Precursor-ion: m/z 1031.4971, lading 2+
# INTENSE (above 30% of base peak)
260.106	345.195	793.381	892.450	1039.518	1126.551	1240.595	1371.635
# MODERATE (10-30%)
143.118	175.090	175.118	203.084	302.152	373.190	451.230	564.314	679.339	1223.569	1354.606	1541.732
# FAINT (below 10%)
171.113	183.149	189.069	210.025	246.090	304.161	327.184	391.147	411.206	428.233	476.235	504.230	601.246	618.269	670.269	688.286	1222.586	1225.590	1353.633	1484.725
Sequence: SSKAM[Oxidation]GIMNSFVNDIFER
P(correct): 0.90
Modifications: oxidation on M5 | Calculated mass: 2060.9659 Da | Precursor mass error: +6.6 ppm | Explained intensity: 70% | Cleavages seen: 13 of 17
Annotation: internal-GI-CO at 143.118, internal-GI at 171.113, y1 at 175.118, internal-MN at 246.090, internal-GIM at 302.152, y2 at 304.161, y3 at 451.230, y4 at 564.314, y5 at 679.339, y6 at 793.381, y7 at 892.450, y8 at 1039.518, y9 at 1126.551, y10-H2O at 1222.586, y10-NH3 at 1223.569, y10 at 1240.595, y11-H2O at 1353.633, y11-NH3 at 1354.606, y11 at 1371.635, y12 at 1484.725, y13 at 1541.732

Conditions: The biological material was derived from Homo sapiens. Recorded for this sample: material: lung tissue; clinical group: adjacent non-malignant lung tissue; method: nanoLC-MS/MS, Q Exactive Plus, data-dependent, label-free. Fragmentation method: HCD.